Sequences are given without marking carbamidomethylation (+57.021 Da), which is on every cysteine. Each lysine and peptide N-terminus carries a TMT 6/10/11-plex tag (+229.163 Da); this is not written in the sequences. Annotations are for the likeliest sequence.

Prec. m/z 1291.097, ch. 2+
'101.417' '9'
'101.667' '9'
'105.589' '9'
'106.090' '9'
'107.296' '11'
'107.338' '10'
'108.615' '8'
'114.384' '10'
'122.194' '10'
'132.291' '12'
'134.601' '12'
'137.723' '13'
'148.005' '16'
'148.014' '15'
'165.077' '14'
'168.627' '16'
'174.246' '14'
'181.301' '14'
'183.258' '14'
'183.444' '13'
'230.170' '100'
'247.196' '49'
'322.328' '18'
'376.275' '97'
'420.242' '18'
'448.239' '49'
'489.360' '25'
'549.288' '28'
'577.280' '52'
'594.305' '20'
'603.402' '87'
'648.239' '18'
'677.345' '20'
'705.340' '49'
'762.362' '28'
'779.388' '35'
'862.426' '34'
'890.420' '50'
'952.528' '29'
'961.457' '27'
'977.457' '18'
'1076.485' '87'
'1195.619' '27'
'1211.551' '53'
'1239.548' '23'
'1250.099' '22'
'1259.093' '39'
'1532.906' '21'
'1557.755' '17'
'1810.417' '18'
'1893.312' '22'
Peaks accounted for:
376.275 → y1 +K
489.360 → y2 +I
603.402 → y3 +N
952.528 → y6 +SFD
1195.619 → y9 +GAD
448.239 → b1 +W[Dioxidation]
577.280 → b2 +E
705.340 → b3 +Q
762.362 → b4 +G
890.420 → b5 +Q
961.457 → b6 +A
1076.485 → b7 +D
1239.548 → b8 +Y
420.242 → a1
549.288 → a2
677.345 → a3
862.426 → a5
1211.551 → a8
1259.093 → parent-CH4SO++
230.170 → tag ion
ID: W[Dioxidation]EQGQADYM[Oxidation]GADSFDNIK
Confidence: good
Mods: dioxidation on W1 and oxidation on M9
Molecular formula: C106[13C]8H167N25[15N]2O39S
Monoisotopic mass: 2580.1844 Da
Intensity explained: 65%
Cleavages seen: 13 of 17
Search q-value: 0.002
Protein: Glycogenin-1 (Gyg1, Q9R062)
Residues: 308-325
Order not shown by the fragments: G10-D12, S13-D15

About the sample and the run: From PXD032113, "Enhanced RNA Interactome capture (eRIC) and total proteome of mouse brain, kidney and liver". Biological source: Mus musculus. Ex vivo enhanced RNA interactome capture (eRIC) was used to define the RNA-bound proteomes of mouse brain, kidney and liver, comparing UV-crosslinked organ cryosections with non-crosslinked controls and with the total proteome input. Sample details: strain: C57BL/6J; genotype: wild type. The proteins underwent trypsin digestion. Measurements were performed with Orbitrap Fusion Lumos as the instrument.